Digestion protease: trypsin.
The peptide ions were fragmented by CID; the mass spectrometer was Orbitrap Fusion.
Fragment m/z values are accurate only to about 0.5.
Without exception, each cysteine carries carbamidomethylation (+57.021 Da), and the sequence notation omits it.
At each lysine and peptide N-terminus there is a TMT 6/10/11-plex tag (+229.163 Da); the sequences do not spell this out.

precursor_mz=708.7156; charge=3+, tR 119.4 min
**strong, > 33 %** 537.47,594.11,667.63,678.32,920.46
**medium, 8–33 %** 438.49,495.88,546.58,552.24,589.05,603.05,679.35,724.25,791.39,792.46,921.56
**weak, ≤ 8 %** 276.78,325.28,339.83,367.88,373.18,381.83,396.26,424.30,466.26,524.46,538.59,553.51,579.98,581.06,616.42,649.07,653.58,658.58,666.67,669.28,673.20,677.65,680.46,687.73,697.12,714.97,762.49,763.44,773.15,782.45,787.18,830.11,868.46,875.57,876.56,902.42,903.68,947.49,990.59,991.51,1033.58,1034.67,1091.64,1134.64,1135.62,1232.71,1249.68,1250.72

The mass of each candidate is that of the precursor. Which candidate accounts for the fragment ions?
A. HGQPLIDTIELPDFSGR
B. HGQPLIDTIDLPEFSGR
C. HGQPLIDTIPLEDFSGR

Candidate A, HGQPLIDTIELPDFSGR. Ion types: b and y; matched: 30 for A, 23 for B and 24 for C.

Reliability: very strong, 99%
Fragment assignments:
y4	466.26
y6	678.32
y6²⁺	339.83
y7	791.39
y8	920.46
y9	1033.58
y11	1249.68
y14²⁺	787.18
b2	424.30
b3	552.24
b5	762.49
b5²⁺	381.83
b6	875.57
b6²⁺	438.49
b7²⁺	495.88
b8	1091.64
b8²⁺	546.58
b9²⁺	603.05
b10²⁺	667.63
b11²⁺	724.25
b14²⁺	903.68
b8-H2O²⁺	537.47
b9-H2O²⁺	594.11
a3	524.46
y6 iso1	679.35
b5 iso1	763.44
y7 iso1	792.46
b6 iso1	876.56